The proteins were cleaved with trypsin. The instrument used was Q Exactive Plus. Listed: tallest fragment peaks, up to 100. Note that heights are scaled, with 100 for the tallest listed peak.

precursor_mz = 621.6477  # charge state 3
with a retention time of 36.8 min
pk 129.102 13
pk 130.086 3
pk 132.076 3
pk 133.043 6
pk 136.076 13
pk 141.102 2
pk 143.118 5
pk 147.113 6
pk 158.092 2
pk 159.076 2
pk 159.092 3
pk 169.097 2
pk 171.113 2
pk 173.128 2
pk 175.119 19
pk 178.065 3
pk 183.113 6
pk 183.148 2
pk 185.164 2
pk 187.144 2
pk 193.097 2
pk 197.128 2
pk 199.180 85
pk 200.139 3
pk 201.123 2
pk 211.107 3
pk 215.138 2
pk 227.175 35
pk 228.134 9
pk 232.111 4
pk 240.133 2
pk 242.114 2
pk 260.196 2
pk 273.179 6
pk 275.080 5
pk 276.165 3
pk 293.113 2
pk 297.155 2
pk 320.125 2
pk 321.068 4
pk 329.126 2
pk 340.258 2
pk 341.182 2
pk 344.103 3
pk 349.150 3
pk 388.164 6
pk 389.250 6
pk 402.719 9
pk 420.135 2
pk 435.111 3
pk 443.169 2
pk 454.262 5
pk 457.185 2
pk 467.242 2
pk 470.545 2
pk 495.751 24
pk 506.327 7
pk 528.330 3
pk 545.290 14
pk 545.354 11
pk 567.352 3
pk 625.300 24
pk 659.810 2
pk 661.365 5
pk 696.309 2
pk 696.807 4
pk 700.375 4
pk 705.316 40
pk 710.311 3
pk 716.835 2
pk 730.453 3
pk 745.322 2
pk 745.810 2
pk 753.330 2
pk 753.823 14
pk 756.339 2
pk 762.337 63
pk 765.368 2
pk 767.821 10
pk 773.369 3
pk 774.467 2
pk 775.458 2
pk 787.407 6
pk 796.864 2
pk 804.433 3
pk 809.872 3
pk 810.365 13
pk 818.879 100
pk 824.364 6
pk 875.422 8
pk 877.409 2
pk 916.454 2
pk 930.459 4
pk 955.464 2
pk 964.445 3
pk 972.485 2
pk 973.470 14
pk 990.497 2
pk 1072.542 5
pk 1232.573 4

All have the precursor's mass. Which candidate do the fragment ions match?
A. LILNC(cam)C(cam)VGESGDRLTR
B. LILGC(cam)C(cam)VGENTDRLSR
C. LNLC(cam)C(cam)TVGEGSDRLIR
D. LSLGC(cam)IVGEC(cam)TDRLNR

Candidate A. The b and y ions that match come to 19 for A, 8 for B, 4 for C and 3 for D.

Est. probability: 99%
Fragment assignments:
133.043,imm. C(cam)
158.092,y1-NH3
175.119,y1
187.144,LT-CO internal
197.128,LT-H2O internal
199.180,a2
200.139,LN-CO internal
215.138,LT internal
227.175,b2
228.134,LN internal
273.179,y4^2+
275.080,NC(cam) internal
276.165,y2
321.068,C(cam)C(cam) internal
340.258,b3
388.164,LNC(cam) internal
389.250,y3
402.719,y7^2+
420.135,C(cam)C(cam)V internal
435.111,NC(cam)C(cam) internal
467.242,y8^2+
495.751,y9^2+
528.330,y4-NH3
545.290,y10^2+
545.354,y4
625.300,y11^2+
696.309,y12-H2O^2+
696.807,y12-NH3^2+
700.375,y6-NH3
705.316,y12^2+
753.330,y13-H2O^2+
753.823,y13-NH3^2+
762.337,y13^2+
787.407,y7-NH3
804.433,y7
809.872,y14-H2O^2+
810.365,y14-NH3^2+
818.879,y14^2+
875.422,y15^2+
916.454,y8-NH3
930.459,b8
972.485,y9-H2O
973.470,y9-NH3
990.497,y9
1072.542,y10-NH3
1232.573,y11-NH3